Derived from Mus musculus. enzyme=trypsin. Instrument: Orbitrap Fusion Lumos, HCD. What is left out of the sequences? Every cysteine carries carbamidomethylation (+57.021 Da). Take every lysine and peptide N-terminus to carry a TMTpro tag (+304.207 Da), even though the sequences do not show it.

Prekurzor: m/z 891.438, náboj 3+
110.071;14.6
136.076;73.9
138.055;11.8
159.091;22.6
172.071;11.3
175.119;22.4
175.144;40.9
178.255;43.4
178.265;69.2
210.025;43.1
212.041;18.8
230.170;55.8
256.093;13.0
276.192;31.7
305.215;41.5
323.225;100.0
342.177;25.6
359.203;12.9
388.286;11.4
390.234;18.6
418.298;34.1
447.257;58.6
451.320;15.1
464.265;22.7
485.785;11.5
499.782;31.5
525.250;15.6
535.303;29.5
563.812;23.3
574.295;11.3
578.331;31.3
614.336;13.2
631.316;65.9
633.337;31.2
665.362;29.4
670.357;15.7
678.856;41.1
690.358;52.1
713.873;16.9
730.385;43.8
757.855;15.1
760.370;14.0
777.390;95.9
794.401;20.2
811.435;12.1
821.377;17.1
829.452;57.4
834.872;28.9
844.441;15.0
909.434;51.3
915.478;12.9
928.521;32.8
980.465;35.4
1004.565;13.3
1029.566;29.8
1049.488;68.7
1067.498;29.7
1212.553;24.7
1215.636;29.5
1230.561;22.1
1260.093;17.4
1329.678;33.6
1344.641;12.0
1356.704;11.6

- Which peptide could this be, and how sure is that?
  LCSEDASYINGETVVVGGGTPSR
Match confidence: 90%

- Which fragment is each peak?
  y1 175.119
y3 359.203
y6 574.295
y7 631.316
y8 730.385
y9 829.452
y10 928.521
y11 1029.566
y13 1215.636
y14 1329.678
b1 418.298
b2 578.331
b3 665.362
b4 794.401
b5 909.434
b6 980.465
b7 1067.498
b8 1230.561
y3-NH3 342.177
y9-H2O 811.435
b7-H2O 1049.488
b8-H2O 1212.553
internal NG 172.071
imm. Y 136.076
tag ion 305.215